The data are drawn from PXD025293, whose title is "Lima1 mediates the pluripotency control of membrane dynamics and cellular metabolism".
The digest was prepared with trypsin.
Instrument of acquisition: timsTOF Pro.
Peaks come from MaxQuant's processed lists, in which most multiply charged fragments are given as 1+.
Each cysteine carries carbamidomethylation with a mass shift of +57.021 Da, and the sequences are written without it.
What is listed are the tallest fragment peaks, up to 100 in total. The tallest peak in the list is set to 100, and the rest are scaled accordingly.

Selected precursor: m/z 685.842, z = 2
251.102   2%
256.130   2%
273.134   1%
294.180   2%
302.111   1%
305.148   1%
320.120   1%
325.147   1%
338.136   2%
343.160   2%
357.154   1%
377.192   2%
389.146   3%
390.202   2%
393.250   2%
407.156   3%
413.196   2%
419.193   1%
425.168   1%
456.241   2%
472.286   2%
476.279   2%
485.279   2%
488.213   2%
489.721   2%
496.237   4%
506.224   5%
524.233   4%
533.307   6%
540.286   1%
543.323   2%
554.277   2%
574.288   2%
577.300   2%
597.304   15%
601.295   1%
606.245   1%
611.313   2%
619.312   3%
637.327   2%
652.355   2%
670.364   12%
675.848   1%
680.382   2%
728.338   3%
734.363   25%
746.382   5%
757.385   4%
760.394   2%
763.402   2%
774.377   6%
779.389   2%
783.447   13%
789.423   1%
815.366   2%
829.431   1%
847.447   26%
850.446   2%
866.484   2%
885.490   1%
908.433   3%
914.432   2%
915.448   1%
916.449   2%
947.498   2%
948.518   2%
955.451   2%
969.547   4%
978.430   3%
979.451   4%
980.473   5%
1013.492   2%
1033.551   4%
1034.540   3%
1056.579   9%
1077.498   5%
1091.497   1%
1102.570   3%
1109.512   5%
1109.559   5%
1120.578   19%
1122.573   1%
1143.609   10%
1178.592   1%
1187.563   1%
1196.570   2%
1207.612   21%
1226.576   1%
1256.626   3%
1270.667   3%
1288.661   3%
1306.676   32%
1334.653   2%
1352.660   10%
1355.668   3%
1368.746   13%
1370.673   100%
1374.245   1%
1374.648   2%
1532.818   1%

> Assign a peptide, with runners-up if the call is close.
1) YSSSVLHGM[Oxidation]VFK (secure, 99%)

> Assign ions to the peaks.
251.102: b_2; 294.180: y_2; 320.120: b_3-H2O; 338.136: b_3; 393.250: y_3; 407.156: b_4-H2O; 425.168: b_4; 489.721: b_9 2+; 496.237: a_5; 506.224: b_5-H2O; 524.233: b_5; 533.307: y_5-CH4SO; 540.286: y_4; 597.304: y_5; 619.312: b_6-H2O; 670.364: y_6-CH4SO; 734.363: y_6; 746.382: a_7; 774.377: b_7; 783.447: y_7-CH4SO; 847.447: y_7; 914.432: b_9-CH4SO; 969.547: y_9-CH4SO; 978.430: b_9; 1033.551: y_9; 1056.579: y_10-CH4SO; 1077.498: b_10; 1102.570: y_10-H2O; 1120.578: y_10; 1143.609: y_11-CH4SO; 1207.612: y_11; 1370.673: precursor

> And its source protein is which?
T-complex protein 1 subunit theta (Cct8, P42932), residues 213 to 224 (shared; other genes: 1).

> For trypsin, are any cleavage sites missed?
Missed cleavages: none.

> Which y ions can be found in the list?
y2, y3, y4, y5, y6, y7, y9, y10 and y11.